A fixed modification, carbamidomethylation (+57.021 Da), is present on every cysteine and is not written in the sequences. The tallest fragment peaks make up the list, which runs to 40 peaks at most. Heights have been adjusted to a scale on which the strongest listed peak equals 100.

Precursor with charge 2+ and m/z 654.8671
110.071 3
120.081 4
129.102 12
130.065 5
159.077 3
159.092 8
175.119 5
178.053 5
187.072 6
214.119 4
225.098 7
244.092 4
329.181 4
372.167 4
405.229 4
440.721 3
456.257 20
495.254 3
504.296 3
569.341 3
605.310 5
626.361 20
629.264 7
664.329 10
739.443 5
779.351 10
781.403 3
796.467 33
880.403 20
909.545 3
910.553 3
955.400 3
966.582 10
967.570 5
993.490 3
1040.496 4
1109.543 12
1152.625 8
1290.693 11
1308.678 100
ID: GVGEGLGLGLPSPR
Chance of being right: 99%
Modifications: none; Theoretical neutral mass: 1307.7197 Da; Error: -0.1 ppm; Matched intensity: 35%; Backbone bonds with an ion: 10 of 13; From protein: Proline-rich protein PRCC (PRCC, Q92733); Location: 103-116; Protein's organism: Homo sapiens; Neutral mass: 1307.720 Da; Order taken from the database: G1-V2, P11-P13
Peak annotations: a(2) 129.10 | y(1) 175.12 | b(3) 214.12 | int GEG 244.09 | y(4) 456.26 | b(6)-18 495.25 | y(5) 569.34 | y(6) 626.36 | y(7) 739.44 | y(8) 796.47 | y(9) 909.55 | y(9) M+1 910.55 | y(10) 966.58 | y(12) 1152.63

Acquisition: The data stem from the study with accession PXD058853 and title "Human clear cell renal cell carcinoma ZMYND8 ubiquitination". This sample is of Homo sapiens origin. Conditions of this sample: strain: HEK293T; material: cell lysate immunoprecipitate; genotype: overexpression of tagged ZMYND8, ubiquitin and SPOP. Digestion: trypsin. These spectra were measured on LTQ Orbitrap Elite. Peaks come from MaxQuant's processed lists, in which most multiply charged fragments are given as 1+.